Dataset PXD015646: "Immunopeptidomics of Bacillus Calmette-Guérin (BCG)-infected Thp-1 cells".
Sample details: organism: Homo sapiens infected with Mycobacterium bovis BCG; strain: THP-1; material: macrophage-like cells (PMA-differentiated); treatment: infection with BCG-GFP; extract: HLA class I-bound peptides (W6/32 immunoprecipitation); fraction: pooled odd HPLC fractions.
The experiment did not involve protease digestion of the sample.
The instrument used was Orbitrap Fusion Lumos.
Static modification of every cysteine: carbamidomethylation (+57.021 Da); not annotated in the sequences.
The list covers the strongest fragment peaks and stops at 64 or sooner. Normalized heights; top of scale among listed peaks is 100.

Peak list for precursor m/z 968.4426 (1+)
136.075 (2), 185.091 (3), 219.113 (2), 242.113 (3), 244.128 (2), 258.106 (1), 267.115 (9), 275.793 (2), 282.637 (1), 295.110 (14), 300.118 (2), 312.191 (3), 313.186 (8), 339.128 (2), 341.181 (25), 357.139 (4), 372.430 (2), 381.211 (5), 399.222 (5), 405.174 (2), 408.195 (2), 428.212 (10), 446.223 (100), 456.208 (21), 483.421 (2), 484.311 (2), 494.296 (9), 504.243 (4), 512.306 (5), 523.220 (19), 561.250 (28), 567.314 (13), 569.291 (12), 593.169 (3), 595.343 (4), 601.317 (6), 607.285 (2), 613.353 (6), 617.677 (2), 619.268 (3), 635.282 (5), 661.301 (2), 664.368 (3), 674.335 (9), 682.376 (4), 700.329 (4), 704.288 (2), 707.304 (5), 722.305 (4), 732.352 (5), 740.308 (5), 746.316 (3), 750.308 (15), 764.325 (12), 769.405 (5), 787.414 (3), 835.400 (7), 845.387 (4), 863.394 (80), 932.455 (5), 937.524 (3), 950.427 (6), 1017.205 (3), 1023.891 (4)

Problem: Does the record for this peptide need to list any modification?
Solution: No modification to report.

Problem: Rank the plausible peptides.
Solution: YMIDPSGVS
Assignment confidence: almost certain

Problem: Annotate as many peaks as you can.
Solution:
| m/z | ion |
|---|---|
| 136.075 | immonium Y |
| 185.091 | int PS |
| 242.113 | int PSG |
| 244.128 | y(3)-H2O |
| 267.115 | a(2) |
| 295.110 | b(2) |
| 300.118 | int DPS |
| 341.181 | int PSGV |
| 357.139 | int DPSG |
| 408.195 | b(3) |
| 428.212 | y(5)-H2O |
| 446.223 | y(5) |
| 523.220 | b(4) |
| 561.250 | y(6) |
| 674.335 | y(7) |
| 707.304 | b(6) |
| 746.316 | b(7)-H2O |
| 764.325 | b(7) |
| 835.400 | a(8) |
| 845.387 | b(8)-H2O |
| 863.394 | b(8) |
| 950.427 | precursor-H2O |